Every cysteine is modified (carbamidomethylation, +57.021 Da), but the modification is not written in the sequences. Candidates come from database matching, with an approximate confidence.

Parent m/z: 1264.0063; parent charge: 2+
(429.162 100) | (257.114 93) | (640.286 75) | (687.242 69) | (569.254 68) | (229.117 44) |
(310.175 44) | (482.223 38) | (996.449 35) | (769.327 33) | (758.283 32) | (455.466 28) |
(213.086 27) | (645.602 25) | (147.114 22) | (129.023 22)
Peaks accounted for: 147.114 is y1 +K, 310.175 is y2 +Y, 482.223 is y4 +GD, 569.254 is y5 +S, 640.286 is y6 +A, 769.327 is y7 +E, 996.449 is y9 +NL, 257.114 is b2 +(+26)-TE, 429.162 is b4 +GD, 687.242 is b6 +EE, 758.283 is b7 +A, 229.117 is a2
Peptide call: (+26)-TEGDEEAEEEQEENLEASGDYK (85%)
Modified residues: an acetaldehyde adduct on the N-terminus
Calculated monoisotopic mass: 2526.0042 Da
Mass error: -2.4 ppm
Matched intensity: 86%
Source protein: X-ray repair cross-complementing protein 6 (XRCC6, P12956)
Location: 10-31
Organism: Homo sapiens
Residues whose order the peaks leave open: T1-E2, G3-D4, E8-E13, N14-L15, G19-D20

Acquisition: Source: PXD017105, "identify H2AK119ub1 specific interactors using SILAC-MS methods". Material from Homo sapiens was analysed. Sample conditions: strain: HEK293T; material: nuclear extract pull-down; extract: mononucleosome pull-down, in-gel digest; bait: H2AK119ub1 mononucleosome and unmodified H2A mononucleosome mixed. The protease here was trypsin. Fragmentation by HCD; spectra measured on Q Exactive.